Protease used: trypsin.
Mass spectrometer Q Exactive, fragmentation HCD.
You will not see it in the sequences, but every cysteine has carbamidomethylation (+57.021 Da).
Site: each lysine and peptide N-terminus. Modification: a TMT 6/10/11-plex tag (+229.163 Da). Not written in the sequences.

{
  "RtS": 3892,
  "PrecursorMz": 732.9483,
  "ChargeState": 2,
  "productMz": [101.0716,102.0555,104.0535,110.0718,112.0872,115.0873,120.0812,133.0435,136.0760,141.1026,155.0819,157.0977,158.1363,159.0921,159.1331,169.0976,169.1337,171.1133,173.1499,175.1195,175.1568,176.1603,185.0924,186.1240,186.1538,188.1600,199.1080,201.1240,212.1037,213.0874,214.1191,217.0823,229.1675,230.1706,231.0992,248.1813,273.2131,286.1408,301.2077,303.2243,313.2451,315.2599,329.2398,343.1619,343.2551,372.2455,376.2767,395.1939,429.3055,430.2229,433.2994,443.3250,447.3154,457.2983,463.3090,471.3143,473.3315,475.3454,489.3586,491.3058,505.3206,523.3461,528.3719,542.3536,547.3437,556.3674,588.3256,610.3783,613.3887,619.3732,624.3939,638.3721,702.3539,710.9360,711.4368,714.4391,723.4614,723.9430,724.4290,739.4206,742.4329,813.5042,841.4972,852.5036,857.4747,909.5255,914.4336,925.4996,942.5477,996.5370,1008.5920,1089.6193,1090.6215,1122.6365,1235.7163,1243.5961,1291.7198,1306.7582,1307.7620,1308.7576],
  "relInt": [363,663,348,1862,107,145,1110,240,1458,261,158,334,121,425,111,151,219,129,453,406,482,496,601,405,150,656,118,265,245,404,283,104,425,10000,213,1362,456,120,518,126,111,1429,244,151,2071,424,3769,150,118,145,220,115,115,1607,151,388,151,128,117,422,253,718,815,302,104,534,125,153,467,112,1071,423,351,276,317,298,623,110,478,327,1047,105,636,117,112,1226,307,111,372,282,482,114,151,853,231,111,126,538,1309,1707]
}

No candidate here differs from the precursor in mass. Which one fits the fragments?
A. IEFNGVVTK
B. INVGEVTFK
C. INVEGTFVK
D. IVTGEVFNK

Candidate B.

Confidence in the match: 99%
Fragment annotation: y1 at 376.2767, y2 at 523.3461, y3 at 624.3939, y4 at 723.4614, y5 at 852.5036, y6 at 909.5255, y7 at 1008.5920, y8 at 1122.6365, b1 at 343.2551, b2 at 457.2983, b3 at 556.3674, b4 at 613.3887, b5 at 742.4329, b6 at 841.4972, b7 at 942.5477, b8 at 1089.6193, a1 at 315.2599, a2 at 429.3055, a3 at 528.3719, a5 at 714.4391, a6 at 813.5042, prec-H2O(2+) at 723.9430, prec-NH3(2+) at 724.4290, internal VGE at 286.1408, imm E at 102.0555, imm F at 120.0812, tag ion at 230.1706, b8 M+1 at 1090.6215